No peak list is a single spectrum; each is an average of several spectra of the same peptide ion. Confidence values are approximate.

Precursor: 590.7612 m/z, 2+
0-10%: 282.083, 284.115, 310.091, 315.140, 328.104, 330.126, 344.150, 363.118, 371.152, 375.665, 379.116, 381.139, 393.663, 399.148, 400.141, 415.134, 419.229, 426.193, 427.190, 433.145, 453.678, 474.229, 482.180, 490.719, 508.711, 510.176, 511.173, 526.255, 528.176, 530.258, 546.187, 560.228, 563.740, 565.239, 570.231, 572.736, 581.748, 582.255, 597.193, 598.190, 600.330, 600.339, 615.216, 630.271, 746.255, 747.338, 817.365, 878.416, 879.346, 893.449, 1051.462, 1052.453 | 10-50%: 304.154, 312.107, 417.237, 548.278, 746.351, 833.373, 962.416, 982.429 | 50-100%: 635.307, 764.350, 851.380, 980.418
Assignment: EAESESMLER
Chance of being right: 99%
Not ruled out: none found
Mods: none
Calculated monoisotopic mass: 1179.5078 Da
Share of listed intensity explained: 76%
Stretches of unproven order: E9-R10
Peak annotations: 635.307: y(5); 851.380: y(7); 980.418: y(8); 764.350: y(6); 548.278: y(4); 417.237: y(3); 304.154: y(2); 962.416: y(8)-H2O; 833.373: y(7)-H2O; 312.107: b(3)-H2O; 746.351: y(6)-H2O; 399.148: b(4)-H2O; 1051.462: y(9); 747.338: y(6)-NH3; 330.126: b(3); 582.255: parent-H2O++ 13C; 581.748: parent-H2O++; 546.187: b(5); 746.255: b(7)-H2O; 528.176: b(5)-H2O; 615.216: b(6)-H2O; 490.719: y(8)++; 433.145: int(ESES); 1052.453: y(9) 13C; 426.193: y(7)++; 530.258: y(4)-H2O

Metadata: The biological material was derived from Zea mays. Method used for fragmentation: CID.